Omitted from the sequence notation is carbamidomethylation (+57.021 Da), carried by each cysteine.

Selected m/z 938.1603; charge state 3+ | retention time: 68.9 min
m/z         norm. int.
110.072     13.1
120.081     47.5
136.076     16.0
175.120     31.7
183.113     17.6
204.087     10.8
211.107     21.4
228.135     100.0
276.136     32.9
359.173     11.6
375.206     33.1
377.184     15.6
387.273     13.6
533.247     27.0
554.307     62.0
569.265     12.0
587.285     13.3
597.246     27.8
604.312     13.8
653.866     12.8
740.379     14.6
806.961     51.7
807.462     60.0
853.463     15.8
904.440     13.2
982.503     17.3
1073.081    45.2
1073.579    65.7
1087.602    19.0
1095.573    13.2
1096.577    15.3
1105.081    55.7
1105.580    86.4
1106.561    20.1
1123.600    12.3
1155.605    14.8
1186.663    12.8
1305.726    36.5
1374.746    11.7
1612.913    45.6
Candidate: LNFQTPGM[+15.9949]ASHPPIPILELADHIER
Assignment confidence: 98%
Modified residues: oxidation on M8
Precursor error: +7.6 ppm
Explained intensity: 83%
Bonds covered: 11 of 24
Peak annotations:
| m/z | ion |
|---|---|
| 110.072 | imm(H) |
| 120.081 | imm(F) |
| 175.120 | y1 |
| 211.107 | b2-NH3 |
| 228.135 | b2 |
| 276.136 | int FQ |
| 359.173 | int FQT-H2O |
| 375.206 | b3 |
| 377.184 | int FQT |
| 554.307 | y4 |
| 587.285 | b5-NH3 |
| 597.246 | int PGM[+15.9949]ASH |
| 604.312 | b5 |
| 740.379 | y6 |
| 806.961 | y14++ |
| 807.462 | y14++ isotope |
| 853.463 | y7 |
| 982.503 | y8 |
| 1073.081 | y20-CH4SO++ |
| 1073.579 | y20-CH4SO++ isotope |
| 1096.577 | y20-NH3++ |
| 1105.081 | y20++ |
| 1105.580 | y20++ isotope |
| 1123.600 | y21-CH4SO++ |
| 1155.605 | y21++ |
| 1305.726 | y11 |
| 1612.913 | y14 |

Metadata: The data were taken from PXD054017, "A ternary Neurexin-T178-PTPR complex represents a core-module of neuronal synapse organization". Species listed for the study: Mus musculus and Rattus norvegicus. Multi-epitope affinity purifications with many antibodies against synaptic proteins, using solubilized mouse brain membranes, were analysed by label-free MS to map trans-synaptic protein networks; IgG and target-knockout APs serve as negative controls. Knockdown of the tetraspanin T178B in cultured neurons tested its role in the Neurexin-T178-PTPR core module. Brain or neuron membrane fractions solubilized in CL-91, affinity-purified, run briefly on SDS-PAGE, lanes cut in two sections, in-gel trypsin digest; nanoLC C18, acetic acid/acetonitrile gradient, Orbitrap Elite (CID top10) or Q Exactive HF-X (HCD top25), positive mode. The digesting enzyme was trypsin. Fragmentation was carried out by HCD.